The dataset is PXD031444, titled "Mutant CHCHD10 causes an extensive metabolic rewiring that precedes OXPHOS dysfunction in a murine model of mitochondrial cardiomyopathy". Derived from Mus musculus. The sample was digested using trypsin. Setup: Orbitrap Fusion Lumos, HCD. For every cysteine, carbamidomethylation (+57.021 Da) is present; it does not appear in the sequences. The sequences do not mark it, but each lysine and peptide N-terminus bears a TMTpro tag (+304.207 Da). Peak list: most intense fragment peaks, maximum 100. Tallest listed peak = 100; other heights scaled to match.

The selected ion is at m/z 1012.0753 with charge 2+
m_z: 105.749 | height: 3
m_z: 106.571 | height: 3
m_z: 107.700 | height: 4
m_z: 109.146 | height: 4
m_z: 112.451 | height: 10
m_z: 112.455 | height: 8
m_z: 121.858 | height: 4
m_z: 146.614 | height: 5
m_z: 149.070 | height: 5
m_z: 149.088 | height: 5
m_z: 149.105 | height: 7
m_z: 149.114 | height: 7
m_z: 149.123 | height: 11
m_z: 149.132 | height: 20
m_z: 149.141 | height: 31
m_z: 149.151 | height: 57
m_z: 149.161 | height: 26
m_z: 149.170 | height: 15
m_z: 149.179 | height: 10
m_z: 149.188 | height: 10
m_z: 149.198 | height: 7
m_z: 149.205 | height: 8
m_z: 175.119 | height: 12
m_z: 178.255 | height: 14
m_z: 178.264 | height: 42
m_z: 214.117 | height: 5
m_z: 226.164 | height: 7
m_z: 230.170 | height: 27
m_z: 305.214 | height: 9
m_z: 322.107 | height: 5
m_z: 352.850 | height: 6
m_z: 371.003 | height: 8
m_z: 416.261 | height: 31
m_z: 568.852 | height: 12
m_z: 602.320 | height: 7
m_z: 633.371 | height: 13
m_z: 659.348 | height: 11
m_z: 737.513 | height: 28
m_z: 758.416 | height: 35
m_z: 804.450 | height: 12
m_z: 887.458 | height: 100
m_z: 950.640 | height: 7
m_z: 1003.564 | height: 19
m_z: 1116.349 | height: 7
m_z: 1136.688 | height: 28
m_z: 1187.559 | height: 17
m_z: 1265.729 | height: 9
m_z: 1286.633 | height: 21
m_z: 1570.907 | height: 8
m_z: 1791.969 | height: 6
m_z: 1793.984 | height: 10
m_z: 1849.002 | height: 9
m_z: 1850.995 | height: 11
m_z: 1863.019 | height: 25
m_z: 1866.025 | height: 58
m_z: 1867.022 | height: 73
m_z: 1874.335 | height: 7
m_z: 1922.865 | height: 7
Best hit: KVNADEVGGEALGR - 0.99
Monoisotopic mass: 2022.1355 Da; Precursor error: +0.3 ppm; Precursor neutral mass: 2022.136 Da
Peak annotations: y9 887.458 | y8 758.416 | y4 416.261 | b1 737.513 | b5 1136.688 | y13 1286.633 | p-17(2+) 1003.564 | y12 1187.559 | b10(2+) 804.450 | y1 175.119 | y7 659.348 | b13 1849.002 | b6 1265.729 | tag ion 305.214 | b3 950.640 | y6 602.320 | internal VGG 214.117